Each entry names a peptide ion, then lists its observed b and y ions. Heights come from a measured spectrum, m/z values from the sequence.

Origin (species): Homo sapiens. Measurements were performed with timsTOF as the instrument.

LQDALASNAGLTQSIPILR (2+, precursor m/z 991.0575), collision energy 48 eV
357.18=31% <b3>
401.29=39% <y3>
428.21=70% <b4>
498.34=56% <y4>
541.30=27% <b5>
611.42=66% <y5>
612.34=50% <b6>
698.46=39% <y6>
699.37=42% <b7>
813.41=44% <b8>
826.51=45% <y7>
884.45=100% <b9>
927.56=71% <y8>
1040.65=26% <y9>
1054.55=15% <b11>
1097.67=16% <y10>
1283.66=21% <b13>
1369.78=16% <y13>
1440.82=30% <y14>

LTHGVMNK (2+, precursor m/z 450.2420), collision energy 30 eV
215.14=72% <b2>
352.20=39% <b3>
548.29=100% <y5>
685.35=42% <y6>
786.39=30% <y7>

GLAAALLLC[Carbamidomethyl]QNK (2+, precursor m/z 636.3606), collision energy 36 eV
242.15=51% <b3>
313.19=80% <b4>
384.22=78% <b5>
389.21=46% <y3>
497.31=50% <b6>
549.24=100% <y4>
662.33=33% <y5>
775.41=69% <y6>
888.50=48% <y7>
959.53=57% <y8>
1030.57=44% <y9>
1101.61=51% <y10>

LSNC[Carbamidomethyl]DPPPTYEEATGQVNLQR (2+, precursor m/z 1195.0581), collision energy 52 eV
784.33=70% <b7>
814.45=100% <y7>
915.50=38% <y8>
1115.58=67% <y10>
1244.62=67% <y11>

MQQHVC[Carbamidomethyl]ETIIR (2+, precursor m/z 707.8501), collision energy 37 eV
288.20=93% <y2>
388.16=75% <b3>
401.29=100% <y3>
525.22=99% <b4>
624.29=25% <b5>
631.38=30% <y5>
791.41=83% <y6>
890.48=66% <y7>
1155.59=10% <y9>